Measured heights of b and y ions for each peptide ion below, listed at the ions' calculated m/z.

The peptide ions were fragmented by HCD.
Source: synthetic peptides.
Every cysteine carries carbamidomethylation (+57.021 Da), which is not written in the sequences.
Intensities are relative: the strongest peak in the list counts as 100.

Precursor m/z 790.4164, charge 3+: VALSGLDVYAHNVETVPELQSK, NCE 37
147.113;9 [y1],
171.113;100 [b2],
234.145;37 [y2],
284.197;12 [b3],
362.203;23 [y3],
371.229;6 [b4],
428.250;4 [b5],
475.287;29 [y4],
604.330;5 [y5],
656.361;2 [b7],
690.859;5 [y12++],
701.383;83 [y6],
726.378;2 [y13++],
785.399;1 [b15++],
800.451;5 [y7],
807.910;1 [y14++],
857.444;1 [y15++],
901.499;6 [y8],
914.957;1 [y16++],
971.499;1 [y17++],
1000.010;1 [y18++],
1030.542;6 [y9],
1043.526;3 [y19++],
1129.610;5 [y10],
1135.587;1 [y21++],
1240.632;1 [b12],
1243.653;5 [y11],
1339.700;1 [b13],
1380.712;4 [y12],
1451.749;2 [y13],
1569.791;1 [b15],
1614.812;2 [y14]

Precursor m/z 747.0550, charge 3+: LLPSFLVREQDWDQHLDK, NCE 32
147.113;51 [y1],
227.175;31 [b2],
262.140;19 [y2],
375.224;17 [y3],
512.283;8 [y4],
640.341;22 [y5],
755.368;9 [y6],
784.876;24 [y12++],
800.412;6 [b13++],
841.418;34 [y13++],
914.952;45 [y14++],
941.448;22 [y7],
958.469;87 [y15++],
1006.995;100 [y16++]

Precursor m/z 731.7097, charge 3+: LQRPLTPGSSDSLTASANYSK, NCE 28
147.113;4 [y1],
199.108;1 [y3++],
234.145;13 [y2],
242.150;7 [b2],
256.129;1 [y4++],
304.698;1 [b5++],
355.221;4 [b6++],
397.208;9 [y3],
398.251;18 [b3],
403.748;1 [b7++],
421.206;5 [y8++],
432.259;5 [b8++],
475.775;9 [b9++],
477.748;2 [y9++],
495.304;1 [b4],
511.251;12 [y4],
519.291;4 [b10++],
521.264;1 [y10++],
576.804;14 [b11++],
582.288;19 [y5],
608.388;14 [b5],
620.320;33 [b12++],
622.294;1 [y12++],
669.320;57 [y6],
676.862;16 [b13++],
709.436;77 [b6],
727.386;17 [b14++],
740.357;65 [y7],
742.847;30 [y15++],
762.904;5 [b15++],
793.371;3 [y16++],
806.420;2 [b16++],
841.405;100 [y8],
863.510;8 [b8],
898.439;1 [y18++],
898.961;1 [b18++],
950.542;7 [b9],
954.489;16 [y9],
976.490;2 [y19++],
980.492;2 [b19++],
1037.574;4 [b10],
1041.521;12 [y10],
1152.601;7 [b11],
1156.548;6 [y11],
1239.633;7 [b12],
1243.580;3 [y12],
1330.612;1 [y13],
1352.717;3 [b13],
1387.634;2 [y14],
1484.686;2 [y15]

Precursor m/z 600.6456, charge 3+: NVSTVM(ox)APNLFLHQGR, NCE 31
175.119;4 [y1],
214.119;45 [b2],
232.140;11 [y2],
249.133;2 [y4++],
301.151;5 [b3],
305.675;1 [y5++],
360.199;17 [y3],
402.198;1 [b4],
492.772;2 [y8++],
497.258;31 [y4],
541.299;57 [y9++],
576.817;31 [y10++],
610.342;28 [y5],
650.335;47 [y11++],
699.869;26 [y12++],
750.393;12 [y13++],
757.410;31 [y6],
784.898;4 [b14++],
793.909;58 [y14++],
870.494;10 [y7],
984.537;10 [y8],
1081.590;100 [y9],
1152.627;28 [y10],
1299.663;8 [y11]

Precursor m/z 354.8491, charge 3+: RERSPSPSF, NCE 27
166.086;57 [y1],
286.151;3 [b2],
357.188;77 [b6++],
405.714;6 [b7++],
449.230;100 [b8++],
810.422;3 [b7]

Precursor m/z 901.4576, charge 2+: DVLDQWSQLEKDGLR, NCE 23
175.119;21 [y1],
215.103;17 [b2],
328.187;6 [b3],
345.224;63 [y3],
443.214;5 [b4],
460.251;26 [y4],
571.272;7 [b5],
588.346;30 [y5],
616.325;4 [y10++],
671.836;17 [b11++],
680.354;100 [y11++],
717.389;16 [y6],
729.349;5 [b12++],
737.868;34 [y12++],
757.352;15 [b6],
794.410;53 [y13++],
830.473;11 [y7],
843.944;45 [y14++],
958.532;13 [y8],
972.442;4 [b8],
1045.564;45 [y9],
1085.526;5 [b9],
1214.569;10 [b10],
1231.643;31 [y10],
1359.702;5 [y11],
1457.691;37 [b12],
1474.729;4 [y12],
1627.796;5 [b14]

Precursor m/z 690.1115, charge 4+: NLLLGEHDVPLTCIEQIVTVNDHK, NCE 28
147.113;6 [y1],
228.134;58 [b2],
284.172;11 [y2],
341.218;43 [b3],
357.182;4 [y6++],
406.717;8 [y7++],
446.730;4 [b8++],
454.302;6 [b4],
463.259;3 [y8++],
496.264;5 [b9++],
513.242;15 [y4],
527.288;7 [y9++],
589.642;28 [y15+++],
591.809;7 [y10++],
612.310;13 [y5],
648.351;6 [y11++],
706.693;4 [y18+++],
713.358;43 [y6],
728.367;11 [y12++],
768.714;26 [y20+++],
778.891;27 [y13++],
806.409;50 [y21+++],
812.426;61 [y7],
835.433;8 [y14++],
844.104;100 [y22+++],
881.799;5 [y23+++],
883.959;42 [y15++],
892.452;9 [b8],
925.510;22 [y8],
933.493;7 [y16++],
991.521;22 [b9],
1053.569;18 [y9],
1182.611;11 [y10]

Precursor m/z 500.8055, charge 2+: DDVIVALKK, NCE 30
147.113;10 [y1],
231.061;48 [b2],
275.208;18 [y2],
330.130;67 [b3],
336.244;4 [y6++],
385.779;17 [y7++],
388.292;12 [y3],
443.214;15 [b4],
443.292;7 [y8++],
459.329;35 [y4],
542.282;5 [b5],
558.397;92 [y5],
613.319;4 [b6],
671.481;100 [y6],
726.403;1 [b7],
770.550;25 [y7],
885.577;1 [y8]

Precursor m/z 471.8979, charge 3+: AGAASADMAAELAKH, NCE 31
129.066;73 [b2],
156.077;90 [y1],
200.103;75 [b3],
234.650;2 [y4++],
271.140;11 [b4],
284.172;19 [y2],
299.171;4 [y5++],
334.690;5 [y6++],
355.209;21 [y3],
358.172;5 [b5],
370.208;10 [y7++],
429.209;1 [b6],
435.729;15 [y8++],
468.293;23 [y4],
493.242;29 [y9++],
528.761;36 [y10++],
544.236;8 [b7],
572.277;100 [y11++],
597.336;28 [y5],
607.795;67 [y12++],
643.314;18 [y13++],
668.373;53 [y6],
671.825;25 [y14++],
675.277;4 [b8],
739.410;47 [y7],
746.314;1 [b9],
870.450;19 [y8],
985.477;25 [y9],
1056.514;10 [y10],
1143.546;6 [y11]